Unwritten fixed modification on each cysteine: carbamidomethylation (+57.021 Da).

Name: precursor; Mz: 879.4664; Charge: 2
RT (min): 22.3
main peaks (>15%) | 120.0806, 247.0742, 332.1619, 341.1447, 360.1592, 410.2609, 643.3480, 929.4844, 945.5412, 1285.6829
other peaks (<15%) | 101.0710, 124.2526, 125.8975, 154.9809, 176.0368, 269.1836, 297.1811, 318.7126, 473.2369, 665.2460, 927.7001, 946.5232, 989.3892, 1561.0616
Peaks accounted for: 101.0710 is imm. Q | 120.0806 is imm. F | 176.0368 is b1 | 247.0742 is b2 | 332.1619 is a3 | 341.1447 is internal PQD | 360.1592 is b3 | 473.2369 is b4 | 643.3480 is y12 2+ | 945.5412 is y9 | 1285.6829 is y12
Best candidate: [Formyl]-M[Oxidation]AIIPQDPVLFAGSVR [weak, 40%]
Observed mass: 1756.918 Da

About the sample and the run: The study covers Dictyostelium discoideum and Salmonella enterica subsp. enterica serovar Typhimurium str. 14028S. Sample details: fraction: gel slice 1. Proteins were cut into peptides with trypsin. Fragmentation was carried out by HCD, with Q Exactive as the instrument.